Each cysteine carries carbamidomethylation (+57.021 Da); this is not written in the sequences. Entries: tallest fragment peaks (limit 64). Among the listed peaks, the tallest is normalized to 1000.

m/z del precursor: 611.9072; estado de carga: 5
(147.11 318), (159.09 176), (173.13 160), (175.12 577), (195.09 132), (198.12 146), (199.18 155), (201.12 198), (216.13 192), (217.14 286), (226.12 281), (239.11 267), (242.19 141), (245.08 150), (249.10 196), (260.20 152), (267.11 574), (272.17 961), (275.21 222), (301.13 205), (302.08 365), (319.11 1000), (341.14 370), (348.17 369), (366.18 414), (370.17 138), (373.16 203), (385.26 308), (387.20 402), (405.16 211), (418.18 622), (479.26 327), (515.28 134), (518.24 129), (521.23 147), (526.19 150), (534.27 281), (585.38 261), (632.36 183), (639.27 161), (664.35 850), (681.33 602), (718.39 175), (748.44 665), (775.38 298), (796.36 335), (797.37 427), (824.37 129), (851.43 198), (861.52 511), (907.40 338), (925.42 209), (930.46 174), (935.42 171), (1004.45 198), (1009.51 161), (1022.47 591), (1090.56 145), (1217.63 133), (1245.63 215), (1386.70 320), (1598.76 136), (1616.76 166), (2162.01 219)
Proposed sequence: HEVLKEN(+0.98)GVTHAIDYHTTDYVDEIKK
Reliability: strong
Modifications: deamidation on N7
Mass error: +2.0 ppm
Intensity explained: 22%
Bond coverage: 9 of 25
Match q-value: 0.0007
Measured neutral mass: 3054.500 Da
Ions assigned: 147.11 [y_1]; 239.11 [a_2]; 249.10 [b_2-H2O]; 267.11 [b_2]; 275.21 [y_2]; 348.17 [b_3-H2O]; 366.18 [b_3]; 479.26 [b_4]; 632.36 [y_5]; 718.39 [b_6-H2O]; 851.43 [b_7]; 1090.56 [b_10-H2O]; 1217.63 [a_11]; 1245.63 [b_11]; 1386.70 [y_24-NH3(2+)]; 2162.01 [b_19]

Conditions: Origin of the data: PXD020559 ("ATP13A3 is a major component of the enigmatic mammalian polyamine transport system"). Sample origin: Cricetulus griseus. Sample conditions: strain: CHO cells; material: cells; extract: membrane fraction. Peptides were generated by digestion with trypsin. Recorded on Q Exactive HF. These are deconvoluted peaks, so an ion of higher charge, the precursor included, can appear at its 1+ m/z.